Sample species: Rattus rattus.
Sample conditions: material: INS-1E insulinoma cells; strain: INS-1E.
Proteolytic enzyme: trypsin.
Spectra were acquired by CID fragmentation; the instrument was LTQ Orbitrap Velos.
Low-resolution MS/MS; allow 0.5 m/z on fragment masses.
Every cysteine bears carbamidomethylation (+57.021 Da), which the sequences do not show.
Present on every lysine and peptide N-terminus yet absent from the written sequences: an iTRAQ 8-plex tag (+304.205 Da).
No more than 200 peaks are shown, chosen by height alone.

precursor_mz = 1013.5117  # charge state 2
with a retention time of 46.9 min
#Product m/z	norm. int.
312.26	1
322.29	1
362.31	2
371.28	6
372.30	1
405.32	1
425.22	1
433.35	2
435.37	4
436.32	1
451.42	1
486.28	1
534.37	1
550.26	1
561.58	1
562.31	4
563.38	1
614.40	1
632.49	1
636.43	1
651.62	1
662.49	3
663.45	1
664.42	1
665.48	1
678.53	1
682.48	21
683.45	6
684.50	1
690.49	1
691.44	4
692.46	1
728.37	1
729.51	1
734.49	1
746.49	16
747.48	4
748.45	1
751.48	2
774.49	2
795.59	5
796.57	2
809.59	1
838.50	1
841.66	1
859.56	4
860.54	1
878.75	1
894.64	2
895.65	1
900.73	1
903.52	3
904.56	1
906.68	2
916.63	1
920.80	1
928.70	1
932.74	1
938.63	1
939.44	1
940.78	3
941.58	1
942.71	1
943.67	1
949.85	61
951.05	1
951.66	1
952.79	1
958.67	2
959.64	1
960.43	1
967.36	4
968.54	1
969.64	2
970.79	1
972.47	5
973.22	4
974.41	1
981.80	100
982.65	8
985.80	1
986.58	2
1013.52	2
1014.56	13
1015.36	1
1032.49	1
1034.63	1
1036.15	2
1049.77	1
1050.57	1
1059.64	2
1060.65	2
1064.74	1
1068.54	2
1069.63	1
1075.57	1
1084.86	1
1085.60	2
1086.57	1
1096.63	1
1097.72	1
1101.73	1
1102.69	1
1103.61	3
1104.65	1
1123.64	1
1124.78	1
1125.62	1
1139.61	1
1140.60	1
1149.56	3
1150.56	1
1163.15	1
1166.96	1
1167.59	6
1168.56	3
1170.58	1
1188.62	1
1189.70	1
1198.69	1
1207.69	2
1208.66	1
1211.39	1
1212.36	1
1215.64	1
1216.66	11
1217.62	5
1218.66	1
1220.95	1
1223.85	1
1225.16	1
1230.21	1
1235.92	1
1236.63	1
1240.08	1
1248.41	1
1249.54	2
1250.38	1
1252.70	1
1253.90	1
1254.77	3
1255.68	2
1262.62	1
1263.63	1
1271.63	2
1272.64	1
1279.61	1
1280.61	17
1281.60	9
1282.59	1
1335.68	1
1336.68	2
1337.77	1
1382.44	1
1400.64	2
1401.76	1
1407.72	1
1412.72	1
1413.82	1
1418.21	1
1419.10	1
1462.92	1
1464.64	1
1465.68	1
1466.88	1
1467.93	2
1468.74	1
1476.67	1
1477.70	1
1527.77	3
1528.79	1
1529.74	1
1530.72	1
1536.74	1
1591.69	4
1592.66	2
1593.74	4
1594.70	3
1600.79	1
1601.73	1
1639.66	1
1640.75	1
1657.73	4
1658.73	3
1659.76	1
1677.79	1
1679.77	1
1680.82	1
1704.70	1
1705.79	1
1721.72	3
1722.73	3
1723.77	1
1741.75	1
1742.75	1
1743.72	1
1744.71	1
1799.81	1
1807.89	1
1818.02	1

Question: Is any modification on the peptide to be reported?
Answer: Yes, oxidation on M5 and oxidation on M14.

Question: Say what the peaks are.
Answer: 435.37 is y3+ +IM(+15.99)R, 746.49 is y6+ +PVD, 859.56 is y7+ +I, 1059.64 is y9+ +TV, 1593.74 is y13+, 562.31 is b3+ +GAE, 691.44 is b4+ +E, 967.36 is b6+ +M(+15.99)E, 1167.59 is b8+ +TV, 1280.61 is b9+ +I, 1591.69 is b12+ +PVD, 1149.56 is b8-H2O+, 436.32 is y3+ iso1, 563.38 is b3+ iso1, 692.46 is b4+ iso1, 747.48 is y6+ iso1, 860.54 is y7+ iso1, 968.54 is b6+ iso1, 1060.65 is y9+ iso1, 1150.56 is b8-H2O+ iso1, 1168.56 is b8+ iso1, 1281.60 is b9+ iso1, 1592.66 is b12+ iso1, 1594.70 is y13+ iso1

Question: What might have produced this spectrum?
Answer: GAEEM(+15.99)ETVIPVDIM(+15.99)R (confidence 0.99)